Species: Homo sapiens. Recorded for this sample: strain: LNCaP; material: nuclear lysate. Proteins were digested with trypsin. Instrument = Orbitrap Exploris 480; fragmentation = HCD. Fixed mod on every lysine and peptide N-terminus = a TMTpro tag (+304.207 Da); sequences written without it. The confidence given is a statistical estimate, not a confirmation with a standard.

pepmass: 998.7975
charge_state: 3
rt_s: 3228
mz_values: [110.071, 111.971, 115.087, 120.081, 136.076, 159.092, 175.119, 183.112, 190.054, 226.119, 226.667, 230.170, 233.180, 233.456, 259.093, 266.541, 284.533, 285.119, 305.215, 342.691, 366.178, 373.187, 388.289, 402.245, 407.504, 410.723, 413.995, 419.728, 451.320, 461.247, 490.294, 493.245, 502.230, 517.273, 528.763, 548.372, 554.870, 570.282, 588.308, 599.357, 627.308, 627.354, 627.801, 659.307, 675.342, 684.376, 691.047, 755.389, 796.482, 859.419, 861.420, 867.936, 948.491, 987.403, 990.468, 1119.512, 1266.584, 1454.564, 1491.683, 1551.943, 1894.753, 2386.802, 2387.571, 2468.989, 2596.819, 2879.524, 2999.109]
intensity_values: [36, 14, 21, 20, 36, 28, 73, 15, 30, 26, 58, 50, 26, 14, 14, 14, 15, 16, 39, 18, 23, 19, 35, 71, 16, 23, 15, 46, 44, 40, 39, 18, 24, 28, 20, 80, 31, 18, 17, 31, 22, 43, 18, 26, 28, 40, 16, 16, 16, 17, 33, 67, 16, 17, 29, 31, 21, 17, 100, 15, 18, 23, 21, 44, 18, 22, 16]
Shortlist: {"ANHGPGM(ox)AM(ox)NWPQFEEWSADLNR": "99%"}
Modifications: oxidation on M7 and oxidation on M9
Chemical formula: C124[13C]7H189N35[15N]2O40S2
Theoretical neutral mass: 2993.3510 Da
Backbone bonds with an ion: 17 of 22
Organism: Homo sapiens
Stretches of unproven order: A1-N2, P5-G6, M9-N10, P12-Q13, L21-N22
Ions assigned: 110.071 = imm H; 120.081 = imm F; 159.092 = imm W; 175.119 = y1; 226.119 = internal PQ; 259.093 = internal EE; 305.215 = intact tag; 342.691 = b4++; 373.187 = internal PQF; 402.245 = y3; 410.723 = b6-H2O++; 419.728 = b6++; 490.294 = b2; 493.245 = b7++; 502.230 = internal PQFE; 517.273 = y4; 528.763 = b8++; 588.308 = y5; 599.357 = a3; 627.354 = b3; 659.307 = b10++; 675.342 = y6; 684.376 = b4; 861.420 = y7; 990.468 = y8; 1119.512 = y9; 1266.584 = y10; 1491.683 = y12